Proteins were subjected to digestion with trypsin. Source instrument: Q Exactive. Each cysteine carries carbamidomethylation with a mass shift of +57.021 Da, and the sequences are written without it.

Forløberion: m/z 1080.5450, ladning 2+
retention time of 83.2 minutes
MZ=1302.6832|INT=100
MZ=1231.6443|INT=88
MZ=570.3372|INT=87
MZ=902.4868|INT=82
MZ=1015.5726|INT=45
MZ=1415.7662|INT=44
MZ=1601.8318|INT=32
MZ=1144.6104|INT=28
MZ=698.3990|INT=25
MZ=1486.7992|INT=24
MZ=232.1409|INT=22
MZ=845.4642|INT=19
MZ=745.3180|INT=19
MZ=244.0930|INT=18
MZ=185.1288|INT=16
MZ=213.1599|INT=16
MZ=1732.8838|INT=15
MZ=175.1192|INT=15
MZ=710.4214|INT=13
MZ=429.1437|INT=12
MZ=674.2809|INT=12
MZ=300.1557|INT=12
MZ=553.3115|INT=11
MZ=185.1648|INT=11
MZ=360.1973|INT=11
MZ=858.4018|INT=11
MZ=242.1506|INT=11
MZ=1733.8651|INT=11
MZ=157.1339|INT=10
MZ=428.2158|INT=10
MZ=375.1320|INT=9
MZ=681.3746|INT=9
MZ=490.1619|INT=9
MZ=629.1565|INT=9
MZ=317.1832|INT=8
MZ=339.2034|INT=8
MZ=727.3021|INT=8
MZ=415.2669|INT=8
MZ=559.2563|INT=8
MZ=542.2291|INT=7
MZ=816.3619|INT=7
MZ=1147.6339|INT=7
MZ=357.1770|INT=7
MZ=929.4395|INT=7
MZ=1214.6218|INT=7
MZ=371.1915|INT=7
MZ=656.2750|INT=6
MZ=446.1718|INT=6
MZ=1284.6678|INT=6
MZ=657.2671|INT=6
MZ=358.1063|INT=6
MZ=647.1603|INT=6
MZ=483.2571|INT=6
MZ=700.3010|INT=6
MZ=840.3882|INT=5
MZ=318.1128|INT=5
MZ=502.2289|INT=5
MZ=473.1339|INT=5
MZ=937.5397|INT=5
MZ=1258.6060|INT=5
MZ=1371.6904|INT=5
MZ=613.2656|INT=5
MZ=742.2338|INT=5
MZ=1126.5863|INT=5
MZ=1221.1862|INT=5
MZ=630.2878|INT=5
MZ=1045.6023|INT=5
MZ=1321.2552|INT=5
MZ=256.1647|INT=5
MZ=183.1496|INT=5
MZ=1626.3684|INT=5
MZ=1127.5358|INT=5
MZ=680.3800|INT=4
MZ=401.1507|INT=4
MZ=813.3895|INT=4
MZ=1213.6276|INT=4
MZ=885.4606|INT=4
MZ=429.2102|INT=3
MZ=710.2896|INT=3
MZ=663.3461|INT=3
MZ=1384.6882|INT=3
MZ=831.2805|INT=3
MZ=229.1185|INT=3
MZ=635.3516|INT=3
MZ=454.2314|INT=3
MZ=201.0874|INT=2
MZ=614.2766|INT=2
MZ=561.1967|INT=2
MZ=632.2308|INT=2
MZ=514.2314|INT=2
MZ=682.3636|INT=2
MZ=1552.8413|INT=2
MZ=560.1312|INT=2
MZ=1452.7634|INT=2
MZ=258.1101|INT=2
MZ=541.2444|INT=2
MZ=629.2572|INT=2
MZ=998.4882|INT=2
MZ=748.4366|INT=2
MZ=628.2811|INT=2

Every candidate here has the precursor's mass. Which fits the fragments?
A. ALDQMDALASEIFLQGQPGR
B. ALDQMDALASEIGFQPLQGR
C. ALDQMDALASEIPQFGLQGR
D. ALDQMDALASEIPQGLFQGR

B (ALDQMDALASEIGFQPLQGR). In terms of matched b and y ions, the counts are 20 for A, 24 for B, 21 for C and 21 for D.

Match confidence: 99%
Annotated peaks:
  157.1339 a2
  175.1192 y1
  185.1288 b2
  229.1185 int LD
  232.1409 y2
  242.1506 int LQ
  244.0930 int DQ
  256.1647 int ALA
  300.1557 b3
  318.1128 int MDA
  339.2034 int QPL
  357.1770 int LDQ
  360.1973 y3
  371.1915 int DALA
  375.1320 int DQM
  428.2158 b4
  446.1718 int QMDA
  490.1619 int DQMD
  541.2444 b5-H2O
  542.2291 b5-NH3
  553.3115 y5-NH3
  559.2563 b5
  570.3372 y5
  656.2750 b6-H2O
  674.2809 b6
  681.3746 y6-NH3
  698.3990 y6
  727.3021 b7-H2O
  745.3180 b7
  840.3882 b8-H2O
  845.4642 y7
  858.4018 b8
  885.4606 y8-NH3
  902.4868 y8
  929.4395 b9
  1015.5726 y9
  1144.6104 y10
  1213.6276 y11-H2O
  1214.6218 y11-NH3
  1231.6443 y11
  1258.6060 b12
  1284.6678 y12-H2O
  1302.6832 y12
  1415.7662 y13
  1486.7992 y14
  1601.8318 y15
  1732.8838 y16